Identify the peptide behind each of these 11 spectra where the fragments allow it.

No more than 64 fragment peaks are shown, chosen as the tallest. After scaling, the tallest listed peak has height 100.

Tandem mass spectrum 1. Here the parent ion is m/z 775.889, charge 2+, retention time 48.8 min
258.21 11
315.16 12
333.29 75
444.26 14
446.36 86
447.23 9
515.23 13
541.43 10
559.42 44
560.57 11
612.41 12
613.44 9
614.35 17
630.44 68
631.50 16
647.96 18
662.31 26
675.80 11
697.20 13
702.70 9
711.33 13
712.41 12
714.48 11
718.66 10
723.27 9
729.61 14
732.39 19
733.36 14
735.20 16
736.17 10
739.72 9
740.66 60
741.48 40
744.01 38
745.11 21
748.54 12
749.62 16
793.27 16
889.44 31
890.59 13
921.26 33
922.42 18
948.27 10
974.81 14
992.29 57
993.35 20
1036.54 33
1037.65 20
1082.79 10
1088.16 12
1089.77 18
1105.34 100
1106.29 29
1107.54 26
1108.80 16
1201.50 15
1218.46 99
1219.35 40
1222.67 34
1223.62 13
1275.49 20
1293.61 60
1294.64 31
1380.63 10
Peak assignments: 258.21: b2, 315.16: y3-H2O, 333.29: y3, 444.26: b4, 446.36: y4, 447.23: y4 isotope, 515.23: b5, 541.43: y5-H2O, 559.42: y5, 560.57: y5 isotope, 630.44: y6, 631.50: y6 isotope, 662.31: b6, 793.27: b7, 889.44: y8, 890.59: y8 isotope, 921.26: b8, 922.42: b8 isotope, 992.29: b9, 993.35: b9 isotope, 1036.54: y9, 1037.65: y9 isotope, 1105.34: b10, 1106.29: b10 isotope, 1107.54: y10, 1201.50: b11-NH3, 1218.46: b11, 1219.35: b11 isotope, 1222.67: y11, 1223.62: y11 isotope, 1275.49: b12, 1293.61: y12, 1294.64: y12 isotope, 1380.63: y13
Ranking: {"[Carbamidomethyl]-ISADAM[Oxidation]MQALLGTR": 0.90}
Chemical formula: C63H111N19O22S2
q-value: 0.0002
Stretches of unproven order: T13-R14

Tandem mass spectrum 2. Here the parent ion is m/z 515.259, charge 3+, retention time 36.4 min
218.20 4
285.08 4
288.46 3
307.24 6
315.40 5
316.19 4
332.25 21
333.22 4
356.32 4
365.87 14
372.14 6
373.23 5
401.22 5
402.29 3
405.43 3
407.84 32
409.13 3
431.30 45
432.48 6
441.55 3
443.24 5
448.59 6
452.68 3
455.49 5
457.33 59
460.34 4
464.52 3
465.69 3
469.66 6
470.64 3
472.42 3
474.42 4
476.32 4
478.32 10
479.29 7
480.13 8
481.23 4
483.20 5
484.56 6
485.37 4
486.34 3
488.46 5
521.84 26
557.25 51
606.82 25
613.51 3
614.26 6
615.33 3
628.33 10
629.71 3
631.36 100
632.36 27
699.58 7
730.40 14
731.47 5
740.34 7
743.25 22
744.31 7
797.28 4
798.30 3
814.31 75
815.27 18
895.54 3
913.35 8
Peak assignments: 218.20: y2, 332.25: y3, 365.87: y7²⁺, 401.22: y8²⁺, 407.84: b7²⁺, 431.30: y4, 432.48: y4 isotope, 457.33: b8²⁺, 465.69: y9²⁺, 521.84: b9²⁺, 557.25: b10²⁺, 606.82: b11²⁺, 631.36: y6, 632.36: y6 isotope, 730.40: y7, 731.47: y7 isotope, 743.25: b6, 744.31: b6 isotope, 814.31: b7, 815.27: b7 isotope, 913.35: b8
Ranking: {"[Carbamidomethyl]-LQDAEEAVEAVNAK": 0.70}

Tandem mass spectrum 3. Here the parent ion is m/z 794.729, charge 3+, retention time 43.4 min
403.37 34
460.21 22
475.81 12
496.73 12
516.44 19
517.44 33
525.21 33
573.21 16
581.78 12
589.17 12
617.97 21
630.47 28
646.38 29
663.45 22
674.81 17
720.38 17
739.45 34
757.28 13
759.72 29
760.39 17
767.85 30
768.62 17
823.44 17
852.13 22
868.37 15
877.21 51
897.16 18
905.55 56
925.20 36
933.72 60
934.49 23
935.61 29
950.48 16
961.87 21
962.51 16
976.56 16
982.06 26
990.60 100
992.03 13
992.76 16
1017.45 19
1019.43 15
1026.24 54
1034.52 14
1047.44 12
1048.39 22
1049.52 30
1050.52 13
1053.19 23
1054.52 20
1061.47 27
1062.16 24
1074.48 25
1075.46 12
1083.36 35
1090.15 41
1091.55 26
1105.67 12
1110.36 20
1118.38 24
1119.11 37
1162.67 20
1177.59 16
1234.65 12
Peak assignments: 517.44: y5, 525.21: b10²⁺, 589.17: b11²⁺, 646.38: b6, 767.85: y15²⁺, 933.72: y18²⁺ or b18²⁺, 1047.44: y20²⁺, 1048.39: b10
Ranking: {"SDSRAETTVTQSPASLSM[Oxidation]AIGEK": 0.50}

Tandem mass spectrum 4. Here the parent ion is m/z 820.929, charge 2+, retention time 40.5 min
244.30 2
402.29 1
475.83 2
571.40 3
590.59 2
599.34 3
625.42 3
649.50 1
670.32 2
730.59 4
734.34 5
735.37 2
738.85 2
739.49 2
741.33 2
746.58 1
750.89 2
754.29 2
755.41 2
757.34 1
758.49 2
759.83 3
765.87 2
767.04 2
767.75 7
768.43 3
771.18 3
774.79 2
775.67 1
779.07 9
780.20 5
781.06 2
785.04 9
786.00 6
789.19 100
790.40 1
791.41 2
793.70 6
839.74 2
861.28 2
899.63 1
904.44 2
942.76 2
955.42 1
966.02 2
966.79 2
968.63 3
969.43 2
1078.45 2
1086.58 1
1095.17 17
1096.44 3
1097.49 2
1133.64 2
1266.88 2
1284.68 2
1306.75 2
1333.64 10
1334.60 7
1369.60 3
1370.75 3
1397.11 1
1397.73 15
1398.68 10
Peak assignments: -
Ranking: no reliable match

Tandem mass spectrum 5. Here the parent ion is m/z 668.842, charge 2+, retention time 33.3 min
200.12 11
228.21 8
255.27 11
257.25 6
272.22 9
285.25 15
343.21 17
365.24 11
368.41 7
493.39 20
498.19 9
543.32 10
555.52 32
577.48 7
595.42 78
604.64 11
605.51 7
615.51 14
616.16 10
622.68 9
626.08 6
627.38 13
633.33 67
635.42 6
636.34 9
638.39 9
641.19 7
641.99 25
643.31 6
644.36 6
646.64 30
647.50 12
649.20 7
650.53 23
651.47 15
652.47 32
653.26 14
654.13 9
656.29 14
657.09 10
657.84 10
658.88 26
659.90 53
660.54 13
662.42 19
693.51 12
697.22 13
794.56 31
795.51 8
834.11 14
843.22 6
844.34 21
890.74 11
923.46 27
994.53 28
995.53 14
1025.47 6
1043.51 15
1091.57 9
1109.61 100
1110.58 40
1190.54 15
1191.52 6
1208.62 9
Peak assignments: 200.12: a2, 228.21: b2, 343.21: b3, 365.24: y3, 493.39: y4, 543.32: b5, 555.52: y10²⁺, 659.90: parent-H2O²⁺, 693.51: y6, 794.56: y7, 795.51: y7 isotope, 844.34: b8, 923.46: y8, 994.53: y9, 995.53: y9 isotope, 1025.47: b10-H2O, 1043.51: b10, 1091.57: y10-H2O, 1109.61: y10, 1110.58: y10 isotope, 1190.54: b11, 1208.62: y11
Ranking: {"[Carbamidomethyl]-AVDAETAEKAFK": 0.60}

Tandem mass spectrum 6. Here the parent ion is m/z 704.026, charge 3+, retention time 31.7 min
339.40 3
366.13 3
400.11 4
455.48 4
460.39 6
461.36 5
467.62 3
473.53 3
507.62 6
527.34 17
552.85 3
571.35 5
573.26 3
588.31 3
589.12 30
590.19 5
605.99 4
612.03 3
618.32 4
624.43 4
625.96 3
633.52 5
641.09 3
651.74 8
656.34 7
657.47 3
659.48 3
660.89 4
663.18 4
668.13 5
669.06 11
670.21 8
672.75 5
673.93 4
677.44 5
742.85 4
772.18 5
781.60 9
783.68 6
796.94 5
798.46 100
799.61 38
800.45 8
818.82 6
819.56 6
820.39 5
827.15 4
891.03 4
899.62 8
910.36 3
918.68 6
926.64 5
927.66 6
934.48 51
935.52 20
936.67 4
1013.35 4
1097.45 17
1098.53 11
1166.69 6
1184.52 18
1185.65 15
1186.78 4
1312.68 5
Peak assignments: 460.39: y4, 527.34: b4, 571.35: y5-NH3, 588.31: y5, 589.12: y10²⁺, 656.34: b5, 657.47: b5 isotope, 798.46: y7, 799.61: y7 isotope, 819.56: b6, 899.62: y15²⁺, 926.64: y8, 934.48: b7, 935.52: b7 isotope, 1097.45: b8, 1098.53: b8 isotope, 1184.52: b9, 1185.65: b9 isotope, 1312.68: b10
Ranking: {"[Carbamidomethyl]-VRVDEYDYSKPIQGQQK": 0.70}

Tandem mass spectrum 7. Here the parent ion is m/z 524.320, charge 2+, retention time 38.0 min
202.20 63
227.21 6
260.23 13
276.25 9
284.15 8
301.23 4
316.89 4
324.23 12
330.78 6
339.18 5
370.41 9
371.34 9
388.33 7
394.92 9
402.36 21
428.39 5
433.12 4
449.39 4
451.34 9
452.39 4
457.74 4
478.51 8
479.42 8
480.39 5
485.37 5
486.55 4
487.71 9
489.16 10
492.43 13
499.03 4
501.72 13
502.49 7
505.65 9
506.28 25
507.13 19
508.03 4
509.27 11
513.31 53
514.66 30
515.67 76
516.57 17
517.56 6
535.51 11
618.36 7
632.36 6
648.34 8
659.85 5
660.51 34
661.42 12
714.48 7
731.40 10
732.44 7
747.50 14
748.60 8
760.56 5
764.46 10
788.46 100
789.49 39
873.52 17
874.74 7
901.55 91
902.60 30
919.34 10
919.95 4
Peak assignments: 260.23: y2, 284.15: b2-NH3, 301.23: b2, 371.34: y3-NH3, 388.33: y3, 394.92: b6²⁺, 451.34: b7²⁺, 485.37: a4, 513.31: b4, 515.67: parent-H2O²⁺, 632.36: a5, 648.34: y5, 660.51: b5, 661.42: b5 isotope, 747.50: y6, 748.60: y6 isotope, 760.56: a6, 788.46: b6, 789.49: b6 isotope, 873.52: a7, 901.55: b7, 902.60: b7 isotope
Ranking: {"[Carbamidomethyl]-SRVIFQLK": 0.65}

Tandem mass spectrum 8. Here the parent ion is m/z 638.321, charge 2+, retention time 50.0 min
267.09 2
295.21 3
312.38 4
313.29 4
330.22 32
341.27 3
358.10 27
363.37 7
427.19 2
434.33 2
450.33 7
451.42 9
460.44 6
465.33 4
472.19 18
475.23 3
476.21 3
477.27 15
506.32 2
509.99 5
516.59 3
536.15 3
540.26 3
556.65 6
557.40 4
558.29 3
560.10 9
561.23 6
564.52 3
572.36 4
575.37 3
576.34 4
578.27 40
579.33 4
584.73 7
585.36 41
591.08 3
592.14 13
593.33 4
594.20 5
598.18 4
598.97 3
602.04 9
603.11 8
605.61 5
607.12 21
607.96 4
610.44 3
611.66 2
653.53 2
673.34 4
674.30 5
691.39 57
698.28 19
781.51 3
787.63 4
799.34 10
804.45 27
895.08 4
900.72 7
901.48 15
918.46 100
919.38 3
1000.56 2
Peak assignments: -
Ranking: unassigned

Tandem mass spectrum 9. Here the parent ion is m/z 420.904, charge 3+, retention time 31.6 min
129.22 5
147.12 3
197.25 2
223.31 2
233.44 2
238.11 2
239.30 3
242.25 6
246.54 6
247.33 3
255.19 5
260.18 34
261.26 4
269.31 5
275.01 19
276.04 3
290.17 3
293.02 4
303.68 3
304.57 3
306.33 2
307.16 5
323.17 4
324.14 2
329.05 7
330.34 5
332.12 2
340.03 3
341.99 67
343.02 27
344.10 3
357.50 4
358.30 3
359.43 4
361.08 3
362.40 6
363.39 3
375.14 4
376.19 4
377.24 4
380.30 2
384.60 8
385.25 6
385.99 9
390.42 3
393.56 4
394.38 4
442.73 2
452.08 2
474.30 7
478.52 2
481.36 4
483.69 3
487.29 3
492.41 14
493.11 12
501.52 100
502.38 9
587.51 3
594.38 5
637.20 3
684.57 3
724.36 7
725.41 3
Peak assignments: 147.12: y1, 260.18: y2, 323.17: b2, 375.14: y3, 385.99: b6-NH3²⁺, 474.30: y4, 492.41: b8-H2O²⁺, 501.52: b8²⁺, 724.36: y6, 725.41: y6 isotope
Ranking: {"[Carbamidomethyl]-KHTLSYVDIK": 0.45, "KH[Carbamidomethyl]TLSYVDIK": 0.30}
Same sequence; the site is what is uncertain.

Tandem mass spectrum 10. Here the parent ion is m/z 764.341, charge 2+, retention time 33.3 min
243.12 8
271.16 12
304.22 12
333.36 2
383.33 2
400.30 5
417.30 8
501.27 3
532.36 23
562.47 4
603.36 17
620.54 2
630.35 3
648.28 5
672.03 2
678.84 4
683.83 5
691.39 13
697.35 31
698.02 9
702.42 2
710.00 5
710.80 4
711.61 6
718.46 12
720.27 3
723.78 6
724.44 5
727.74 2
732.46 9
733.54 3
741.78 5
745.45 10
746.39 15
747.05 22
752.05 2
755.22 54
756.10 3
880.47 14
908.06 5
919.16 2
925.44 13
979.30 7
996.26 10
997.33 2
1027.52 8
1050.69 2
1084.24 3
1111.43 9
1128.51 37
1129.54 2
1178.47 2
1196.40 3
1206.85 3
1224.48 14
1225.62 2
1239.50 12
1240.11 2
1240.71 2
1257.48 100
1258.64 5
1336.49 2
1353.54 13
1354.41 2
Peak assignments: 243.12: a2, 271.16: b2, 304.22: y2, 417.30: y3, 501.27: b4, 532.36: y4, 603.36: y5, 630.35: b5-H2O, 648.28: b5, 678.84: y11²⁺, 745.45: b6-NH3, 755.22: parent-H2O²⁺, 880.47: y7, 925.44: b7, 1027.52: y8, 1111.43: b9, 1128.51: y9, 1129.54: y9 isotope, 1224.48: b10, 1225.62: b10 isotope, 1239.50: y10-H2O, 1257.48: y10, 1258.64: y10 isotope, 1336.49: b11-NH3, 1353.54: b11, 1354.41: b11 isotope
Ranking: {"[Carbamidomethyl]-NVETM[Oxidation]NYADIER": 0.80}

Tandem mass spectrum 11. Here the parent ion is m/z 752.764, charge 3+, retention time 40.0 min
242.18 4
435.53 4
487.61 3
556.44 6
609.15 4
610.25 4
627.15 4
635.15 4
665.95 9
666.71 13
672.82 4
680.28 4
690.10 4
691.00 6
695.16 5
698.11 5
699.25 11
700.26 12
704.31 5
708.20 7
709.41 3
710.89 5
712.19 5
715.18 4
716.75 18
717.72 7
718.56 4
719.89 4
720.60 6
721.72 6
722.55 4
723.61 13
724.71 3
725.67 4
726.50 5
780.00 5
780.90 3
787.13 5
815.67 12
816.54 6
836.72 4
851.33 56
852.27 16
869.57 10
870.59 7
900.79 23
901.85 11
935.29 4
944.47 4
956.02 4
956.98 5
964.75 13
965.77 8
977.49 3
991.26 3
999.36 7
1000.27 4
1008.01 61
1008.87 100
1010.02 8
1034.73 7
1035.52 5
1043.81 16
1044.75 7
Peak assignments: 242.18: b2, 556.44: b5, 665.95: y12²⁺, 666.71: y19-H2O³⁺ or y19-NH3³⁺, 723.61: y13²⁺, 780.00: y14²⁺, 815.67: y15²⁺, 851.33: y16²⁺, 869.57: y8, 870.59: y8 isotope, 900.79: y17²⁺, 964.75: y18²⁺, 977.49: b19²⁺, 1008.01: y19²⁺, 1043.81: y20²⁺
Ranking: {"[Carbamidomethyl]-IASQVAALDLGYKPGVEAIRK": 0.85}
Chemical formula: C101H170N28O30
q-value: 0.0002
Stretches of unproven order: L10-K13, P14-I19, R20-K21

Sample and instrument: The biological material was derived from Mus musculus. The study maps proteins that bind the cardiac ryanodine receptor RyR2 in mouse ventricles and asks how phosphorylation at serine 2814 changes these interactions. Wild-type ventricular lysates were pulled down with anti-RyR2 antibody, IgG isotype control or beads only. Parallel anti-RyR2 pull-downs were done from wild-type, S2814A (non-phosphorylatable) and S2814D (phosphomimetic) knock-in mice. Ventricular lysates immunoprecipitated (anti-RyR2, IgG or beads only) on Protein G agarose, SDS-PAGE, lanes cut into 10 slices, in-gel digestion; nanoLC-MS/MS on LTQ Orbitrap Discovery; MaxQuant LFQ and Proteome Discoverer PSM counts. Experimental condition: material: heart ventricle lysate; treatment: no antibody (beads only). Peptides were generated by digestion with trypsin. Tandem mass spectra were obtained on LTQ Orbitrap Discovery by means of CID fragmentation. Fragment tolerance: 0.5 m/z.